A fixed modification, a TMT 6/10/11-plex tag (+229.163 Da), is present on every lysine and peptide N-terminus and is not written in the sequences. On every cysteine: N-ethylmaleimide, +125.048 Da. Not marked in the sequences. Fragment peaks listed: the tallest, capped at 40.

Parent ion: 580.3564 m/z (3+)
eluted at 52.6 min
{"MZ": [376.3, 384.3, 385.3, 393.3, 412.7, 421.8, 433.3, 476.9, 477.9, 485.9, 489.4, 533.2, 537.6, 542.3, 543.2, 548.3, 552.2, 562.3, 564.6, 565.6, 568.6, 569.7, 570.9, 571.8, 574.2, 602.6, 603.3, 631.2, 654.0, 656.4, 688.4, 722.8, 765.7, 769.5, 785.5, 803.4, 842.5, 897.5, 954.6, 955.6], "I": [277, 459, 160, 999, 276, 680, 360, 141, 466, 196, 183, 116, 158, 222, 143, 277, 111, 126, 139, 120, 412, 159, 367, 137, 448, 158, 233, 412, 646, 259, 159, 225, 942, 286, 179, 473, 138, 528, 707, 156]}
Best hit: ELAIIQGPPGTGK (confidence 0.99)
Modified residues: only the fixed ones | Formula: C73[13C]8H137N17[15N]2O22 | Monoisotopic mass: 1738.0395 Da | Precursor mass error: +4.5 ppm | Neutral mass: 1738.047 Da
Peak assignments: 393.3 y(6)^2 | 954.6 b(7) | 421.8 y(7)^2 | 654.0 b(11)^2 | 897.5 b(6) | 477.9 b(7)^2 | 433.3 y(2) | 769.5 b(5) | 376.3 y(1) | 656.4 b(4) | 603.3 b(10)^2 | 542.3 y(9)^2 | 485.9 y(8)^2 | 785.5 y(6) | 688.4 y(5) | 955.6 b(7) M+1 | 476.9 y(8)-H2O^2 | 842.5 y(7)

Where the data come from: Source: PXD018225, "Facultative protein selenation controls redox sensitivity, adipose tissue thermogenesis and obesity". The sample was taken from Mus musculus. The digest was prepared with trypsin. Run on LTQ Orbitrap Velos, fragmented with CID. Fragment masses are of low resolution, good to about 0.5 m/z.